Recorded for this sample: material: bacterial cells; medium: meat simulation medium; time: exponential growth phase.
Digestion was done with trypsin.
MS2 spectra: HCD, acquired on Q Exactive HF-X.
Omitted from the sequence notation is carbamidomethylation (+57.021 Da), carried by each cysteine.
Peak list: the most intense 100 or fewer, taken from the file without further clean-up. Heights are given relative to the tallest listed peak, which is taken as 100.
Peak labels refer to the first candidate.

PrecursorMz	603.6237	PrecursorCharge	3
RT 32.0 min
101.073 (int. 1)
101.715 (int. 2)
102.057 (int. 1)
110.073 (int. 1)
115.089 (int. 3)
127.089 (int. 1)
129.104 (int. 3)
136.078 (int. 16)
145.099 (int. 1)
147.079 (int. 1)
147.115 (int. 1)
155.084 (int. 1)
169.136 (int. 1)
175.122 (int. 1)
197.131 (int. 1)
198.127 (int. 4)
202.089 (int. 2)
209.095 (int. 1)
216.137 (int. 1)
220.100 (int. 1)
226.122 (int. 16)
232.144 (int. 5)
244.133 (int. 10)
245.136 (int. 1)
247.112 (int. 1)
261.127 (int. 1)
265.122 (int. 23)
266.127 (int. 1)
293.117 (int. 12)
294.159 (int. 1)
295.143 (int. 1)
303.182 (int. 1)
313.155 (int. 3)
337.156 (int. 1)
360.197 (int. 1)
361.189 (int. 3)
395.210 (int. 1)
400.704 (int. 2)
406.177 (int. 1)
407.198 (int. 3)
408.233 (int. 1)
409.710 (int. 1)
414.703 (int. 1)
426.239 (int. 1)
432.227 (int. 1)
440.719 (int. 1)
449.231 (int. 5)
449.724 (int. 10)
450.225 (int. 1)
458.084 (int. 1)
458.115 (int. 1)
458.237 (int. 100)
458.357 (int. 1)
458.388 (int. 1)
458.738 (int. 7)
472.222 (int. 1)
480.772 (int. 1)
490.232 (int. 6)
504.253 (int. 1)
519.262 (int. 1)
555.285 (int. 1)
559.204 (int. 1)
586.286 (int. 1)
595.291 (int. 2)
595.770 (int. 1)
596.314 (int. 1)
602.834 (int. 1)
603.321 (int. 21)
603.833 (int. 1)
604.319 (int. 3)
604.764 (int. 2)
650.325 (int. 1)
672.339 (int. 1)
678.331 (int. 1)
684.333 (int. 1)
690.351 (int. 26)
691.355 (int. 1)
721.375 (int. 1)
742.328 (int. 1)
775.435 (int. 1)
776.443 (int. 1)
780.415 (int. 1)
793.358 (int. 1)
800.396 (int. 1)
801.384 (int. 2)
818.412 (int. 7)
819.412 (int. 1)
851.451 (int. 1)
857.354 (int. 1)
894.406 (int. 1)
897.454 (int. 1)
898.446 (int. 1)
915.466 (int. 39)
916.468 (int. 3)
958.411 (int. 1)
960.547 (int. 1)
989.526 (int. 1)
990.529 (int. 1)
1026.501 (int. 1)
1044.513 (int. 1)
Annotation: imm H at 110.073; a_2 at 129.104; imm Y at 136.078; y_1 at 175.122; b_3 at 294.159; y_3 at 303.182; b_4 at 395.210; y_4 at 432.227; y_5 at 595.291; y_6 at 742.328; b_8 at 780.415; b_9 at 851.451; y_7 at 857.354; y_8 at 958.411
Ranked matches: {"GVHTLGSQATDM(+15.99)YEGAR": "weak"}
Measured neutral mass: 1807.849 Da